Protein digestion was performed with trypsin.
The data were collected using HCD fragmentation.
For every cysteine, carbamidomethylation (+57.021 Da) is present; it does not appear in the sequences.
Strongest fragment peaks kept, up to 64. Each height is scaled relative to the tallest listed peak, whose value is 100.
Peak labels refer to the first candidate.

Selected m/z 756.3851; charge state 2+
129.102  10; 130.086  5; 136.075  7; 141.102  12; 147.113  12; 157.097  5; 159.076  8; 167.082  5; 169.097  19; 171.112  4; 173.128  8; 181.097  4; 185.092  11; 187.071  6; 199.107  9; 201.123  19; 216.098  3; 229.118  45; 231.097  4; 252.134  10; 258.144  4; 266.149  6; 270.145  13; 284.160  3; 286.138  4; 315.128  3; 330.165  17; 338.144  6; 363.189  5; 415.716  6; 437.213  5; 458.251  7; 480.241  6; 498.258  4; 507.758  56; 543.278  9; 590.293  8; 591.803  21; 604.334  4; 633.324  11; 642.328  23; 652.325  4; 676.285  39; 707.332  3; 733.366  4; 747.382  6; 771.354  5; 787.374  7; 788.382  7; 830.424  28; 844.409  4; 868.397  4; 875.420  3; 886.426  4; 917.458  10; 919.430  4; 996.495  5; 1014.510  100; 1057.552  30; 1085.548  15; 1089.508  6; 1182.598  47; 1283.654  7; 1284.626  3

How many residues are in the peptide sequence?
Peptide length = 14 residues.

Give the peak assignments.
147.113 y1; 363.189 y3; 604.334 y5; 733.366 y6; 830.424 y7; 415.716 y7^2+; 917.458 y8; 1014.510 y9; 507.758 y9^2+; 1085.548 y10; 543.278 y10^2+; 1182.598 y11; 591.803 y11^2+; 1283.654 y12; 642.328 y12^2+; 229.118 b2; 330.165 b3; 498.258 b5; 129.102 y1-H2O; 130.086 y1-NH3; 258.144 y2-H2O; 996.495 y9-H2O; 633.324 y12-H2O^2+; 480.241 b5-H2O; 201.123 a2; 747.382 parent-H2O^2+; 141.102 int PA-CO; 157.097 int PS-CO; 167.082 int PS-H2O; 169.097 int PA; 171.112 int TP-CO; 181.097 int TP-H2O; 185.092 int PS; 199.107 int TP; 231.097 int ET; 252.134 int TPA-H2O; 266.149 int PAP; 270.145 int TPA

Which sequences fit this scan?
1) VETPAPSPEQLSEK - near certain

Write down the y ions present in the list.
y1, y3, y5, y6, y7, y8, y9, y10, y11 and y12.

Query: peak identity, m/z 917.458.
The ion y8 accounts for m/z 917.458: the last 8 residues (SPEQLSEK), charge 1+.

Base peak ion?
The ion y9 gives the peak at m/z 1014.510; it corresponds to the last 9 residues (PSPEQLSEK), charge 1+.